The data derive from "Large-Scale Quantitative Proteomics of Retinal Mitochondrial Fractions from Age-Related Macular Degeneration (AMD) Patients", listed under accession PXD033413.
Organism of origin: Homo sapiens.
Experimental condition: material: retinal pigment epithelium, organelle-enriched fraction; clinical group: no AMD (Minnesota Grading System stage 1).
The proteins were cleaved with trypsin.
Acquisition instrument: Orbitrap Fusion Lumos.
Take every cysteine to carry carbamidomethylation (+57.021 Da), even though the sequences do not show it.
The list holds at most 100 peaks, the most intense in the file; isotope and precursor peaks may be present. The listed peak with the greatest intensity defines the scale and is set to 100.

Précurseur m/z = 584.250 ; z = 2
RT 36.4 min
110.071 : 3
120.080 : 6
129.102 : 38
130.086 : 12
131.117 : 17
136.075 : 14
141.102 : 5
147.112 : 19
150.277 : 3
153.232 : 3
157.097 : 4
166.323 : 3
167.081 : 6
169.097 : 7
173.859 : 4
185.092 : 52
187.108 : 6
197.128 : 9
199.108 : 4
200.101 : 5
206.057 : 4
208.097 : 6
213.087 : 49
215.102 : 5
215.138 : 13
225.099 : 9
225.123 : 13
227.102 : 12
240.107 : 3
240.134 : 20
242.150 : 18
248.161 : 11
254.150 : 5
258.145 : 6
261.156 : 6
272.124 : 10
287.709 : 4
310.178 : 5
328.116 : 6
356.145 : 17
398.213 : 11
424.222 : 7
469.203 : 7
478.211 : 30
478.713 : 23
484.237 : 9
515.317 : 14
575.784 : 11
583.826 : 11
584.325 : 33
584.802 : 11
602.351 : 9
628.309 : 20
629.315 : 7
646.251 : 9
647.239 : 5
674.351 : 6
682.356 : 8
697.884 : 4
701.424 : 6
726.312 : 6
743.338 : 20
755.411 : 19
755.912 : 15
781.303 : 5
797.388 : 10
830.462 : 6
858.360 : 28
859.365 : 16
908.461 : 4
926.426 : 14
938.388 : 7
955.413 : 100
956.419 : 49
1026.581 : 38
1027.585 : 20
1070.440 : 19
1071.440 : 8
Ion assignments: y1 147.112 | y2 310.178 | y3 424.222 | y5 628.309 | y6 743.338 | y7 858.360 | y8 955.413 | y8(2+) 478.211 | y9 1070.440 | b2 213.087 | y1-18 129.102 | y1-17 130.086 | y6-17 726.312 | y8-17 938.388 | y8-18(2+) 469.203 | a2 185.092 | internal PDDGFN 646.251 | Imm-F 120.080 | Imm-Y 136.075 | y8(2+) 13C 478.713 | y5 13C 629.315 | y7 13C 859.365 | y8 13C 956.419 | y9 13C 1071.440
Best hit: PDPDDGFNYK
Match probability: 99%
Competing matches: nothing close
Molecular formula: C52H70N12O19 | Calculated mass: 1166.4880 Da | Explained intensity: 52% | Protein: Calumenin (CALU, O43852) | Position in protein: 141-150 | Specificity: one end was not made by the enzyme